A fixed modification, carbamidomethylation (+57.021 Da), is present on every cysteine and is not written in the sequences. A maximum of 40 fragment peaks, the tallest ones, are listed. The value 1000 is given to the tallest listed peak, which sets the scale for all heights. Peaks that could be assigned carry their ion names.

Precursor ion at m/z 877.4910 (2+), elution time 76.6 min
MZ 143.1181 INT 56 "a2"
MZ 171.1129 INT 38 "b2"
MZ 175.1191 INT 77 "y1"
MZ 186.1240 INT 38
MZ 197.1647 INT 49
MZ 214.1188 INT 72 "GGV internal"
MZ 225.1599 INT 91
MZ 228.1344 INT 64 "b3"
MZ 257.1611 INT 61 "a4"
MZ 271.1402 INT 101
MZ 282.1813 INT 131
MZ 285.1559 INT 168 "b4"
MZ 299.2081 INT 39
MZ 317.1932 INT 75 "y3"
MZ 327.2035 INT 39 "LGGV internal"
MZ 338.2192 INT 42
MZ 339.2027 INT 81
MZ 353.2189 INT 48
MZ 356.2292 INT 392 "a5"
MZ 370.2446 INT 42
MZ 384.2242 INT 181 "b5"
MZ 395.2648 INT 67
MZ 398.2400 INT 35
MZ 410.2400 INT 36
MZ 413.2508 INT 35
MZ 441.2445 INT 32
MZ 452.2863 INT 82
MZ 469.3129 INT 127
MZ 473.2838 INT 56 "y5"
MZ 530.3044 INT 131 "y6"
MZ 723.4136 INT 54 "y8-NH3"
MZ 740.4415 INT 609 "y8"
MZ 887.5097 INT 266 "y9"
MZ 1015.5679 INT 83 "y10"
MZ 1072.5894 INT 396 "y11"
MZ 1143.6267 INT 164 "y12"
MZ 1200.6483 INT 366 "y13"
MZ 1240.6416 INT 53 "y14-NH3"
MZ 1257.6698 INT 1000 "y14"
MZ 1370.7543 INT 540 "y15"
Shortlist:
1. GLGGVLGGAGQFPLGGVAAR 0.99
PTMs: none
Formula: C78H128N24O22
Theoretical neutral mass: 1752.9635 Da
Share of listed intensity explained: 82%
From protein: Elastin (ELN, P15502)
Location: 743-762
Protein's organism: Homo sapiens
Neutral mass: 1752.967 Da

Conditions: Sample species: Homo sapiens. Recorded for this sample: clinical group: histologically normal; time: adult; material: testis; extract: basic reversed-phase peptide fractionation; method: basic reversed-phase fractionation, LTQ Orbitrap Elite; fraction: 07. Acquired with HCD fragmentation.